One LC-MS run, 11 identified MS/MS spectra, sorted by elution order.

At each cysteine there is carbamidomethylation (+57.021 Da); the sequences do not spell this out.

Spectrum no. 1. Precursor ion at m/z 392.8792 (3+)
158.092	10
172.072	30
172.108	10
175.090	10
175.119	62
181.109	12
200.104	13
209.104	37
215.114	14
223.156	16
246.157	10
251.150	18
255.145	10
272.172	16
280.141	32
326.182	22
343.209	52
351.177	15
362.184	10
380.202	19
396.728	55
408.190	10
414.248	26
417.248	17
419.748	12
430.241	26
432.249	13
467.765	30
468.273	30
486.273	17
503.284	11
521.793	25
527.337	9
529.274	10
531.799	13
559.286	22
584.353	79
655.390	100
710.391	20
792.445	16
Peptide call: GGGAAAHAGLAPAR
Confidence in the match: 99%
Not ruled out: none
Annotation:
- 175.119: y1
- 246.157: y2
- 343.209: y3
- 172.108: y3^2
- 414.248: y4
- 527.337: y5
- 584.353: y6
- 655.390: y7
- 792.445: y8
- 396.728: y8^2
- 432.249: y9^2
- 467.765: y10^2
- 503.284: y11^2
- 531.799: y12^2
- 172.072: b3
- 158.092: y1-NH3
- 326.182: y3-NH3
- 181.109: internal AH-CO
- 200.104: internal GAA
- 209.104: internal AH
- 280.141: internal AAH
- 351.177: internal AAAH

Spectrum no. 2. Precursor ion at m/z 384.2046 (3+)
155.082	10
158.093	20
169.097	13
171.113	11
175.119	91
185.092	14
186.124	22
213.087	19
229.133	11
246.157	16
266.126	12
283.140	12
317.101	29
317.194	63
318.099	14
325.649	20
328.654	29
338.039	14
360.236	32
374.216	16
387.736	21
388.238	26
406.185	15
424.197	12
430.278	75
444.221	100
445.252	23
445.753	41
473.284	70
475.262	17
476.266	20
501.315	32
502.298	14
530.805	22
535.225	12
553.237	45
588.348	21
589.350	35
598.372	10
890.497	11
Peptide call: AGHSAEPALAAR
Confidence in the match: 99%
Not ruled out: none
Annotation:
- 175.119: y1
- 246.157: y2
- 317.194: y3
- 430.278: y4
- 501.315: y5
- 598.372: y6
- 266.126: b3
- 424.197: b5
- 553.237: b6
- 325.649: b7^2
- 158.093: y1-NH3
- 229.133: y2-NH3
- 406.185: b5-H2O
- 535.225: b6-H2O
- 444.221: b10-H2O^2
- 169.097: internal PA

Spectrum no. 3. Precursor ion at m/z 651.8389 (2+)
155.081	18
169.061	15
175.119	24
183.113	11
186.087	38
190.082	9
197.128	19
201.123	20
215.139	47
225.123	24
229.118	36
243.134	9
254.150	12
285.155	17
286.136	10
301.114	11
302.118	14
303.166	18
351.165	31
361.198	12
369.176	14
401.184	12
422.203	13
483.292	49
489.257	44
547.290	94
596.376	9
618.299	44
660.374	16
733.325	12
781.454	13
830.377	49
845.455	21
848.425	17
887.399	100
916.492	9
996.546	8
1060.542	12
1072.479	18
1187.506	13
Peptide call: ELGSAGQIPGM[Oxidation]VK
Confidence in the match: 90%
Not ruled out: none
Annotation:
- 547.290: y5
- 660.374: y6
- 845.455: y8
- 916.492: y9
- 1060.542: y11
- 243.134: b2
- 483.292: y5-CH4SO
- 596.376: y6-CH4SO
- 781.454: y8-CH4SO
- 996.546: y11-CH4SO
- 225.123: b2-H2O
- 369.176: b4-H2O
- 215.139: a2
- 302.118: internal PGM[Oxidation]
- 401.184: internal PGM[Oxidation]V

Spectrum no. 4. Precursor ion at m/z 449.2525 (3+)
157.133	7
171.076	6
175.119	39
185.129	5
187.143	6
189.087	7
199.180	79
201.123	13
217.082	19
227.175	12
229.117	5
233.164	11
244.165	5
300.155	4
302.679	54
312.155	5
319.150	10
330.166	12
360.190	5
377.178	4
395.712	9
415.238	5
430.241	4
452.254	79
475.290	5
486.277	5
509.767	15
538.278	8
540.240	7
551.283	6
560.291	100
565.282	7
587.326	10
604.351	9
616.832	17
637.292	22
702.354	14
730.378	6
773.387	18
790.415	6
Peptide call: LITDIADTATRR
Confidence in the match: 99%
Not ruled out: none
Annotation:
- 175.119: y1
- 604.351: y5
- 302.679: y5^2
- 360.190: y6^2
- 790.415: y7
- 395.712: y7^2
- 452.254: y8^2
- 509.767: y9^2
- 560.291: y10^2
- 616.832: y11^2
- 227.175: b2
- 415.238: y3-NH3
- 486.277: y4-NH3
- 587.326: y5-NH3
- 702.354: y6-NH3
- 773.387: y7-NH3
- 551.283: y10-H2O^2
- 199.180: a2
- 157.133: internal IA-CO
- 185.129: internal IA
- 189.087: internal TD-CO
- 201.123: internal DI-CO
- 217.082: internal TD
- 229.117: internal DI
- 300.155: internal DIA
- 312.155: internal ITD-H2O
- 330.166: internal ITD
- 430.241: internal TATR

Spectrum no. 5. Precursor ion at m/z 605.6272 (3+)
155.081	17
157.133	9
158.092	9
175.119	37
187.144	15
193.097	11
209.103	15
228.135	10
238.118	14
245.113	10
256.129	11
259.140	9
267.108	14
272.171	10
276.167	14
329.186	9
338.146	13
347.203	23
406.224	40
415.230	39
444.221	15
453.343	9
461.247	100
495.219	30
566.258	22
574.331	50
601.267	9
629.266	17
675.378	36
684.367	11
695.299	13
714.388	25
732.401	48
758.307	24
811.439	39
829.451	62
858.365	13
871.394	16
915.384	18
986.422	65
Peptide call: AGYEAHELDPGTLNATR
Confidence in the match: 99%
Not ruled out: none
Annotation:
- 175.119: y1
- 276.167: y2
- 347.203: y3
- 461.247: y4
- 574.331: y5
- 675.378: y6
- 732.401: y7
- 829.451: y8
- 415.230: y8^2
- 629.266: b6
- 758.307: b7
- 871.394: b8
- 986.422: b9
- 158.092: y1-NH3
- 259.140: y2-NH3
- 444.221: y4-NH3
- 329.186: y6-H2O^2
- 714.388: y7-H2O
- 811.439: y8-H2O
- 406.224: y8-H2O^2
- 155.081: internal PG
- 209.103: internal AH
- 228.135: internal LN
- 238.118: internal PGT-H2O
- 256.129: internal PGT
- 267.108: internal HE
- 338.146: internal EAH
- 495.219: internal HELD

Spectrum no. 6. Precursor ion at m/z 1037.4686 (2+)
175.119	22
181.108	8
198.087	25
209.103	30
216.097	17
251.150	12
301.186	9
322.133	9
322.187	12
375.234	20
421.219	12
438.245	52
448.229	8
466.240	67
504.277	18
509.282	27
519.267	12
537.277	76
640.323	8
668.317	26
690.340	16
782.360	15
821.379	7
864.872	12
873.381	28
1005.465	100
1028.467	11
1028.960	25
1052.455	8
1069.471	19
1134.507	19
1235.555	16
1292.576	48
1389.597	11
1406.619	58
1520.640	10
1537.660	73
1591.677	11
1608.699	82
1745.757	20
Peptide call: GSALHAMNGTEPSMGEESIR
Confidence in the match: 99%
Not ruled out: none
Annotation:
- 175.119: y1
- 375.234: y3
- 504.277: y4
- 690.340: y6
- 821.379: y7
- 1005.465: y9
- 1134.507: y10
- 1235.555: y11
- 1292.576: y12
- 1406.619: y13
- 1537.660: y14
- 1608.699: y15
- 1745.757: y16
- 873.381: y16^2
- 216.097: b3
- 466.240: b5
- 537.277: b6
- 668.317: b7
- 782.360: b8
- 1069.471: b11
- 1389.597: y13-NH3
- 1520.640: y14-NH3
- 1591.677: y15-NH3
- 864.872: y16-NH3^2
- 198.087: b3-H2O
- 448.229: b5-H2O
- 519.267: b6-H2O
- 438.245: a5
- 509.282: a6
- 640.323: a7
- 1028.467: p-H2O^2
- 1028.960: p-NH3^2
- 181.108: internal HA-CO
- 209.103: internal HA
- 251.150: internal LH
- 322.187: internal ALH

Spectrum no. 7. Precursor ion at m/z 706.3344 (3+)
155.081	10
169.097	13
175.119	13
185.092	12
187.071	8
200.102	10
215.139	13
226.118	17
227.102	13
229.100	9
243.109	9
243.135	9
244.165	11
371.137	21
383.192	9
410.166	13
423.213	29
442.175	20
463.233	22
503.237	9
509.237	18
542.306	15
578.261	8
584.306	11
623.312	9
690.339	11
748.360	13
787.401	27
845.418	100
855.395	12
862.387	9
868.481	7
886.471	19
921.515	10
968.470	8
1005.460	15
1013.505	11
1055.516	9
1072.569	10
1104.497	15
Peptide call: LEGGQVYDAGNPAPGLDGAGMK
Confidence in the match: 90%
Not ruled out: none
Annotation:
- 463.233: y5
- 578.261: y6
- 748.360: y8
- 845.418: y9
- 423.213: y9^2
- 1013.505: y11
- 243.135: b2
- 584.306: b6
- 862.387: b8
- 1104.497: b11
- 215.139: a2
- 226.118: internal APG
- 243.109: internal GGQ
- 383.192: internal PGLD

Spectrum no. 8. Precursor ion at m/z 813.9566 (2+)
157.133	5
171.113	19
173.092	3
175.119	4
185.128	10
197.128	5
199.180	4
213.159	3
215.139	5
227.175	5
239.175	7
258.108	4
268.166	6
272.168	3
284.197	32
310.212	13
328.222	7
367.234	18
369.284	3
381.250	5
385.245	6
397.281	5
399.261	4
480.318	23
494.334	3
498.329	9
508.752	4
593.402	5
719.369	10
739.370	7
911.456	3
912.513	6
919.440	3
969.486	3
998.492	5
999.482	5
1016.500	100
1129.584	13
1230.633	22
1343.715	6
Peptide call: AVLLTLPAEGRLDTAS
Confidence in the match: 90%
Not ruled out: none
Annotation:
- 719.369: y7
- 919.440: y9
- 1016.500: y10
- 508.752: y10^2
- 1129.584: y11
- 1230.633: y12
- 1343.715: y13
- 171.113: b2
- 284.197: b3
- 397.281: b4
- 498.329: b5
- 998.492: y10-H2O
- 999.482: y10-NH3
- 480.318: b5-H2O
- 593.402: b6-H2O
- 369.284: a4
- 173.092: internal TA
- 197.128: internal LT-H2O
- 199.180: internal LL-CO
- 213.159: internal VL
- 215.139: internal LT
- 227.175: internal LL
- 258.108: internal AEG
- 310.212: internal LLT-H2O
- 328.222: internal LLT

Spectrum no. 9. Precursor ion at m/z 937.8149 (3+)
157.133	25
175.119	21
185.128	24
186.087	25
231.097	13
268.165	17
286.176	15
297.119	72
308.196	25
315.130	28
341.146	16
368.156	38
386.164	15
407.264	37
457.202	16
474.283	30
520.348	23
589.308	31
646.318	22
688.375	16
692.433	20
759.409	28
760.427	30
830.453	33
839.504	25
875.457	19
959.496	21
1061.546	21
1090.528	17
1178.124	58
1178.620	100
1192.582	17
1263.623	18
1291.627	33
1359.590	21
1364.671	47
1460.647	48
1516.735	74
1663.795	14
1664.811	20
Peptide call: EGQAAPPLVLTAFPGAPGFDDATLRDGK
Confidence in the match: 90%
Not ruled out: none
Annotation:
- 760.427: y7
- 875.457: y8
- 1291.627: y12
- 646.318: y12^2
- 1516.735: y15
- 1663.795: y16
- 1178.124: y23^2
- 315.130: b3
- 386.164: b4
- 457.202: b5
- 297.119: b3-H2O
- 368.156: b4-H2O
- 268.165: internal LTA-H2O
- 286.176: internal LTA
- 308.196: internal PPL
- 407.264: internal PPLV
- 520.348: internal PPLVL
- 1178.620: y23^2 M+1
- 1664.811: y16 M+1

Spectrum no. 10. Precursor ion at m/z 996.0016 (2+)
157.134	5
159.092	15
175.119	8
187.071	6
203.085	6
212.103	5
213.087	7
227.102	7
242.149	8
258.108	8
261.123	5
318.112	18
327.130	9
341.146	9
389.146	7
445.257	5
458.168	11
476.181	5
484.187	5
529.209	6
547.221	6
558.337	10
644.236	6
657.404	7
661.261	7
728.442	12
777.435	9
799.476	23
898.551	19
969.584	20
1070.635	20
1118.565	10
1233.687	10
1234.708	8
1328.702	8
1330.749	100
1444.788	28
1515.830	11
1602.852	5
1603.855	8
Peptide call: MADASANPYTAVAAVLQAAR
Confidence in the match: 99%
Not ruled out: none
Annotation:
- 175.119: y1
- 445.257: y4
- 558.337: y5
- 657.404: y6
- 728.442: y7
- 799.476: y8
- 898.551: y9
- 969.584: y10
- 1070.635: y11
- 1233.687: y12
- 1330.749: y13
- 1444.788: y14
- 1515.830: y15
- 1602.852: y16
- 203.085: b2
- 318.112: b3
- 389.146: b4
- 476.181: b5
- 547.221: b6
- 661.261: b7
- 458.168: b5-H2O
- 529.209: b6-H2O
- 644.236: b7-NH3
- 187.071: internal AD
- 212.103: internal NP
- 242.149: internal LQ
- 258.108: internal ADA
- 261.123: internal PY
- 1603.855: y16 M+1

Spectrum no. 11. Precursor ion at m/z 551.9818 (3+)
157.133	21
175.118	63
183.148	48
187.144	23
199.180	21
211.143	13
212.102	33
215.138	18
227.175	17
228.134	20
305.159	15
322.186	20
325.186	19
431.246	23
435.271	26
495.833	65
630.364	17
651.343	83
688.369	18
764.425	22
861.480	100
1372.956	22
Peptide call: AALNVPNLPITDIFR
Confidence in the match: 90%
Not ruled out: none
Annotation:
- 175.118: y1
- 322.186: y2
- 435.271: y3
- 651.343: y5
- 764.425: y6
- 861.480: y7
- 431.246: y7^2
- 305.159: y2-NH3
- 183.148: internal LP-CO
- 187.144: internal IT-CO
- 211.143: internal LP
- 212.102: internal PN
- 215.138: internal IT
- 228.134: internal LN
- 325.186: internal PNL

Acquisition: Species listed for the study: Alteromonas macleodii and Ruegeria pomeroyi DSS-3. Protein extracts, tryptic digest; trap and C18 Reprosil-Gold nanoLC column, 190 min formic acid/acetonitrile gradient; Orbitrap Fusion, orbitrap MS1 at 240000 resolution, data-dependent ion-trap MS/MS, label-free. Experimental condition: strain: DSS-3; material: cells; medium: acetate. Proteolysis: trypsin. MS/MS acquired on Orbitrap Fusion.